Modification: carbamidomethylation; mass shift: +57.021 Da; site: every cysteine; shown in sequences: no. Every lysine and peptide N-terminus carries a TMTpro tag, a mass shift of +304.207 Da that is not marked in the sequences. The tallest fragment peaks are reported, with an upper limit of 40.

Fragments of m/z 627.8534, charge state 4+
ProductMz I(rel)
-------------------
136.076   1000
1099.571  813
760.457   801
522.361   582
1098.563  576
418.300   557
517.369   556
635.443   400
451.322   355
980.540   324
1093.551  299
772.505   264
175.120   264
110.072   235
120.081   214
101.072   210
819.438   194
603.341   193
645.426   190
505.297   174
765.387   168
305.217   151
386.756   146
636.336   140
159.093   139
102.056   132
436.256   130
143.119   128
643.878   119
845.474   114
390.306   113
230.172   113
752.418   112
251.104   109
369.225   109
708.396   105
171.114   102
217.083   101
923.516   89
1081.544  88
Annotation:
- y1, 451.322
- y2, 522.361
- y3, 635.443
- y4, 772.505
- y4++, 386.756
- y9++, 643.878
- y10++, 708.396
- b1, 418.300
- b2, 517.369
- b3, 645.426
- b4, 760.457
- b5, 923.516
- b6, 980.540
- a1, 390.306
- int(GL-CO), 143.119
- int(GL), 171.114
- int(ES), 217.083
- imm. Q, 101.072
- imm. E, 102.056
- imm. H, 110.072
- imm. Y, 136.076
- cleaved tag, 305.217
Putative IDs:
1) LVQDYGLESEVAQHLAK [high]
PTMs: only the fixed ones
Chemical formula: C100[13C]14H184N24[15N]4O34
Precursor error: -1.4 ppm
Explained intensity: 63%
Taxon: Mus musculus
Precursor neutral mass: 2507.384 Da
Order not shown by the fragments: S9-Q13

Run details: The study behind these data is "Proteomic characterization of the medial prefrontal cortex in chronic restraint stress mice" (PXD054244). Species sampled: Mus musculus. Recorded for this sample: material: medial prefrontal cortex. Digest: trypsin. Spectra from Orbitrap Fusion Lumos.